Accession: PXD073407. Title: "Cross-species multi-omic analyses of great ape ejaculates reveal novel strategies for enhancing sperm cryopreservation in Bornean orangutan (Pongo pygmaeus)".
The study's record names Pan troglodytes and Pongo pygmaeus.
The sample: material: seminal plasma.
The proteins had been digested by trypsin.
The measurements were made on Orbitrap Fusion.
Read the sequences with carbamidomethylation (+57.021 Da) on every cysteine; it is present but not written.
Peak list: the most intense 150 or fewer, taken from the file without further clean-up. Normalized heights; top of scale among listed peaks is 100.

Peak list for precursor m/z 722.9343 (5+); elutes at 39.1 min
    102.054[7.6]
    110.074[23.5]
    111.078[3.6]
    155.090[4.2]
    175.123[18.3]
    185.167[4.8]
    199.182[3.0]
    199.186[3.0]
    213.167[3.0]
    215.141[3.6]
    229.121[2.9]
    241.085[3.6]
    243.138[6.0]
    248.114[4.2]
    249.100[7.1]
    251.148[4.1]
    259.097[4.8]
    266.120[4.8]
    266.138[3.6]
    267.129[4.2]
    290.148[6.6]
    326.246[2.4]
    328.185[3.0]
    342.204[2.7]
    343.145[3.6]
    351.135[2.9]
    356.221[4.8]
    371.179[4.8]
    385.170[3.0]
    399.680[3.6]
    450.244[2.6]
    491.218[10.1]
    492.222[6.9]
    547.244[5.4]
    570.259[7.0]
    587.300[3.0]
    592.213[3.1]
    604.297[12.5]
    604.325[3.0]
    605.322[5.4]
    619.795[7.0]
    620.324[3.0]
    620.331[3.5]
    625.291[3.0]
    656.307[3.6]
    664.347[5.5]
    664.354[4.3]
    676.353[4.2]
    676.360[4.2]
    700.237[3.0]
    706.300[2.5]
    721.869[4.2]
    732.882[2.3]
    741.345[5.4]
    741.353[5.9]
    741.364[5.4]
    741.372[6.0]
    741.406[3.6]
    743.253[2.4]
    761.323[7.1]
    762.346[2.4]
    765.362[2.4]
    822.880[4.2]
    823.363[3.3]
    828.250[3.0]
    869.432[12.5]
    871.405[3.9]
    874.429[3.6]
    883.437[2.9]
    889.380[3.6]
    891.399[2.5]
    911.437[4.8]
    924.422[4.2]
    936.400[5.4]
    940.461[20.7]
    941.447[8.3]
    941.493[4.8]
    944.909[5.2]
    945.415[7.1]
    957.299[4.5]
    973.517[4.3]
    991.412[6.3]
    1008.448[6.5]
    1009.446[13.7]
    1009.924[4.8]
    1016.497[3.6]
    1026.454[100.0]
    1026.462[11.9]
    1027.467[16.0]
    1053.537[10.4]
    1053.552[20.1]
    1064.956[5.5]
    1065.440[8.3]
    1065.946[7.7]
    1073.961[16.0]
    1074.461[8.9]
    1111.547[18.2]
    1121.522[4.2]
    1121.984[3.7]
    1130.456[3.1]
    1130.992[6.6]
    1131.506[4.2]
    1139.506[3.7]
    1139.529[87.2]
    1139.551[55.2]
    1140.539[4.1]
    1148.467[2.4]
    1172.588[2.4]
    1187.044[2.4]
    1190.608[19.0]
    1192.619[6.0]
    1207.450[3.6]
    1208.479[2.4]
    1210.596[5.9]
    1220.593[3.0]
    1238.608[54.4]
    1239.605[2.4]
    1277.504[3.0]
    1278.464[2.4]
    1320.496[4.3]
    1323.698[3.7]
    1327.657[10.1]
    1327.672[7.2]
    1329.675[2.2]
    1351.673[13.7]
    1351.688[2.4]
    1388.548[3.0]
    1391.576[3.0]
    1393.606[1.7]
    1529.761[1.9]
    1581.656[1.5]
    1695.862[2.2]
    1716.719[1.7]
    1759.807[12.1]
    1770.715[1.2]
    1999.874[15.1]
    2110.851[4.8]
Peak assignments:
102.05	imm. E
110.07	imm. H
111.08	imm. H 13C
175.12	y1
229.12	int. LD
248.11	b2-H2O
249.10	b2-NH3
266.12	b2
290.15	y2
326.25	int. IVI
328.19	int. DIV
342.20	int. LDI
356.22	int. IIE
371.18	y6++
385.17	b3-H2O
399.68	b8++
491.22	y4
492.22	y4 13C
547.24	b5
587.30	y10-NH3++
604.30	y5
619.80	b12++
656.31	b18+++
664.35	y11++
676.35	b13++
732.88	b14++
741.36	y6
765.36	y13++
822.88	y14++
869.43	y7
871.41	y15-H2O++
883.44	a9
911.44	b9
936.40	y16-NH3++
940.46	y8
944.91	y16++
945.42	y16++ 13C
1008.45	b10-H2O
1009.45	y17++
1026.45	b10
1053.54	y9
1064.96	y18-H2O++
1065.44	y18-NH3++
1065.95	y18-NH3++ 13C
1073.96	y18++
1074.46	y18++ 13C
1111.55	a11
1121.52	b11-H2O
1121.98	y19-NH3++
1139.53	b11
1140.54	b11 13C
1172.59	y10-H2O
1187.04	y20++
1190.61	y10
1220.59	b12-H2O
1238.61	b12
1239.61	b12 13C
1323.70	a13
1327.66	y11
1351.67	b13
1759.81	y15
1999.87	y17-H2O
Call: HQHGSHGGLDIVIIEEEDDSDHHLAQHLSNDR
Probability correct: 99%
Intensity explained: 64%
Cleavages seen: 24 of 31
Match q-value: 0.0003
Precursor neutral mass: 3609.635 Da
Stretches of unproven order: H1-Q2, H3-S5, H6-G8, S20-D21, S29-N30